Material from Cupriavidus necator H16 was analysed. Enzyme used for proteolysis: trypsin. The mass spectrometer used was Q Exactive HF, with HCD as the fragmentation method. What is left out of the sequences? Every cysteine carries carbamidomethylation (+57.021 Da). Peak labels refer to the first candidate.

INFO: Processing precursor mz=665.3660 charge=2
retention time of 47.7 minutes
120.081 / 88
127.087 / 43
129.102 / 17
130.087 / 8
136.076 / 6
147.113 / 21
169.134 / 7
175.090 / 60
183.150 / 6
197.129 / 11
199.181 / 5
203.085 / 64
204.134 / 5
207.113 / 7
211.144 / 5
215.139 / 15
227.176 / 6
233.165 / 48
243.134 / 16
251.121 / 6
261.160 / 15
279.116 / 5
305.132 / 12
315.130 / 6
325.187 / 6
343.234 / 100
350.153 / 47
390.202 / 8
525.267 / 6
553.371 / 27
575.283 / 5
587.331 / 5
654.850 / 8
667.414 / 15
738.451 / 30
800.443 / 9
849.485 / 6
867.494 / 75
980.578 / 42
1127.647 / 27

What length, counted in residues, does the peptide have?
12 residues in total.

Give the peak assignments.
y1 147.113 | y3 343.234 | y5 553.371 | y6 667.414 | y7 738.451 | y8 867.494 | y9 980.578 | y10 1127.647 | b2 203.085 | b3 350.153 | y1-H2O 129.102 | y1-NH3 130.087 | y8-H2O 849.485 | a2 175.090 | PV-CO internal 169.134 | PI-CO internal 183.150 | PV internal 197.129 | PI internal 211.144 | IE-CO internal 215.139 | FI-CO internal 233.165 | IE internal 243.134 | MF-CO internal 251.121 | FI internal 261.160 | MF internal 279.116 | EAN internal 315.130 | NPI internal 325.187 | FIE internal 390.202 | imm(F) 120.081

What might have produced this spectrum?
#1 AMFIEANPIPVK, probability 0.99

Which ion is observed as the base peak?
The peak at m/z 343.234 belongs to y3, i.e. the last 3 residues (PVK), charge 1+.

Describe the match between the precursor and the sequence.
Since the calculated m/z is 665.3654, the error works out to +0.9 ppm.

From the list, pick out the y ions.
y1, y3, y5, y6, y7, y8, y9 and y10.

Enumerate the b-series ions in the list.
b2 and b3.